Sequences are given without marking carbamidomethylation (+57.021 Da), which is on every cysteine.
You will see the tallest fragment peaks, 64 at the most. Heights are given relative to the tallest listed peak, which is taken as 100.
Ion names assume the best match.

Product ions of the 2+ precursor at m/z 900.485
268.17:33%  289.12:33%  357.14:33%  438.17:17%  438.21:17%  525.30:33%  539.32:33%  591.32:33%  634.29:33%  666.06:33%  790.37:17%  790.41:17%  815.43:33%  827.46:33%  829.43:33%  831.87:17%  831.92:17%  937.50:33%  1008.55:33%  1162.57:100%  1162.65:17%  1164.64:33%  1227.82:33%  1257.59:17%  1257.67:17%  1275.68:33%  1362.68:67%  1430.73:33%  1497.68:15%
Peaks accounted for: y9 at 1162.57, y10 +I at 1275.68, y11 +S at 1362.68, y14 2+ +PAV at 815.43, b3 +VAP at 268.17, b6 +AVS at 525.30, y10-H2O at 1257.67
Putative peptide: VAPAVSISYFVYENLK
Assignment confidence: fairly high
Mods: none | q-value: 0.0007 | Residues whose order the peaks leave open: V1-A2, A4-V5, S8-K16

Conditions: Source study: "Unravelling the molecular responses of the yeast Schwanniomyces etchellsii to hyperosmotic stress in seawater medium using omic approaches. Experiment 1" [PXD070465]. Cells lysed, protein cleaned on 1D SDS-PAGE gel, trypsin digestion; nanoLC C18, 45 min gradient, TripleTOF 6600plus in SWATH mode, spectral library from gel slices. Recorded for this sample: organism: Schwanniomyces etchellsii; strain: CECT 11406; material: yeast cells. The peptides result from digestion with trypsin. MS instrument: TripleTOF 6600+.